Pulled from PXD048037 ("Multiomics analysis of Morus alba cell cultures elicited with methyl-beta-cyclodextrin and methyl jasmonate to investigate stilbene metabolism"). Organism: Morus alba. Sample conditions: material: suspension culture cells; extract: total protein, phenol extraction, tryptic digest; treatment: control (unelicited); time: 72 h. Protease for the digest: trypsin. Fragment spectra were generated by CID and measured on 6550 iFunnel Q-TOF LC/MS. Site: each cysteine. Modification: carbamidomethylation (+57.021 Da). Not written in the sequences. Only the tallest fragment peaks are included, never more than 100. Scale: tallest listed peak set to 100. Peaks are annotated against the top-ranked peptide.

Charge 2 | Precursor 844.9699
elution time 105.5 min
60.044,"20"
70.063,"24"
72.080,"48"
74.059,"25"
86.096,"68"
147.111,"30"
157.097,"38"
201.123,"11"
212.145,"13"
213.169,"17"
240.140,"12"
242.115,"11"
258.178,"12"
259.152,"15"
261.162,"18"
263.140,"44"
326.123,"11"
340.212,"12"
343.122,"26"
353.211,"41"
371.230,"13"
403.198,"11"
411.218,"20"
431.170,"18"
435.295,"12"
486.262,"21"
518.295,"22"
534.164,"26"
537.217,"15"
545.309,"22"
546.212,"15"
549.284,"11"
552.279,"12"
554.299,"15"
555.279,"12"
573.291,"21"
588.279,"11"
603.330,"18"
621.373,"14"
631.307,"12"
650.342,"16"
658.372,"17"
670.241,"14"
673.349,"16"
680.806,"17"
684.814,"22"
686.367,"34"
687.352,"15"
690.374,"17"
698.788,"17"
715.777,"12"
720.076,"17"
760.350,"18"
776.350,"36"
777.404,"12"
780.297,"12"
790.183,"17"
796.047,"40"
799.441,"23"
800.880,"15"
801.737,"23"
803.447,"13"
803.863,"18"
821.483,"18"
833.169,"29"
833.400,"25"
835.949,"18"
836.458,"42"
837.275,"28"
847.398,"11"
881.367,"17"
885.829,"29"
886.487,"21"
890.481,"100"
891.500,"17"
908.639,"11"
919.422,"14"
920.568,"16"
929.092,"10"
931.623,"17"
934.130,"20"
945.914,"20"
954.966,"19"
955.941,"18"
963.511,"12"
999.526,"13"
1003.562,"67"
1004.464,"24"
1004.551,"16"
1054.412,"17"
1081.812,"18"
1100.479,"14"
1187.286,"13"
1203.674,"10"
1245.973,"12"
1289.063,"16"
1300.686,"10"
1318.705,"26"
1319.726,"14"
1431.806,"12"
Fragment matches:
890.481  y8+
86.096  immonium L/I
1003.562  y9+
72.080  immonium V
836.458  p-NH3++
353.211  b4-H2O+
157.097  b2+
686.367  b7+
147.111  y1+
1318.705  y12+
74.059  immonium T
799.441  b8+
573.291  b6+
886.487  b9+
486.262  b5+
60.044  immonium S
835.949  p-H2O++
603.330  y5+
690.374  y6+
658.372  a7+
673.349  y6-NH3+
803.447  y7+
371.230  b4+
555.279  b6-H2O+
1431.806  y13+
1203.674  y11+
1300.686  y12-H2O+
ID: VGTLDSLLSLSDDLLK
Match confidence: confident
Modifications: none; Molecular formula: C74H129N17O27; Bond coverage: 11 of 15; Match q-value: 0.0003; Neutral mass: 1687.925 Da; Order not shown by the fragments: V1-G2, D12-L15